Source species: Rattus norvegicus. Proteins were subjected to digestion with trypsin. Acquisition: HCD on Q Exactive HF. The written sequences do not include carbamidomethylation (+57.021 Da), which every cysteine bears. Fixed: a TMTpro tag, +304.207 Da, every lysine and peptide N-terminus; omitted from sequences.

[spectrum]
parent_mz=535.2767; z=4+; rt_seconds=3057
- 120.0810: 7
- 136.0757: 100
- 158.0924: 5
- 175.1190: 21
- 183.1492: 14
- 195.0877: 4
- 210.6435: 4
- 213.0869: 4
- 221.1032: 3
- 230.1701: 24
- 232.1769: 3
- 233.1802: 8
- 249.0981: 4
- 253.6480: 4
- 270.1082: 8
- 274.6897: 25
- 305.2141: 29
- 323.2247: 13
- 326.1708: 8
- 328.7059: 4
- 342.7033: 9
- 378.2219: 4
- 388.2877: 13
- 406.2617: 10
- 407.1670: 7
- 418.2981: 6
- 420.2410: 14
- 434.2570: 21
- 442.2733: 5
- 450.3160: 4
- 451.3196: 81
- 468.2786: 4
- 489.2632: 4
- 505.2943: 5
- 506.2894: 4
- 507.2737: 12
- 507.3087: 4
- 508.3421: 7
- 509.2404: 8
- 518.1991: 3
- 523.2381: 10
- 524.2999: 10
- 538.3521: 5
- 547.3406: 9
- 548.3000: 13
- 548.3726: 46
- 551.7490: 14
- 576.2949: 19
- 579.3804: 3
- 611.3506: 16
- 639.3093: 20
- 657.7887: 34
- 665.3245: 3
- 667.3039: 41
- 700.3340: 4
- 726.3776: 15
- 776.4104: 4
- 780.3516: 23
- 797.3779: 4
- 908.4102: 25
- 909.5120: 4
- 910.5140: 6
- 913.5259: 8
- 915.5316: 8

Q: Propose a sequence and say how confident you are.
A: EACDQHGPDIYPK (prob. 0.99)

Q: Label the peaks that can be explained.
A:
y1: 451.32
y2: 548.37
y2²⁺: 274.69
b1: 434.26
b2: 505.29
b3: 665.32
b4: 780.35
b5: 908.41
b6²⁺: 523.24
b7²⁺: 551.75
b9²⁺: 657.79
a1: 406.26
int(HG): 195.09
int(PD): 213.09
int(GPD): 270.11
int(PDI): 326.17
int(HGPD): 407.17
imm. Y: 136.08
intact tag: 305.21

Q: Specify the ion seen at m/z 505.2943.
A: The peak at m/z 505.2943 is the ion b2, which here means the first 2 residues (EA), charge 1+.

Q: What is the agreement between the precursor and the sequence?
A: Expected m/z 535.2763; deviation +0.8 ppm.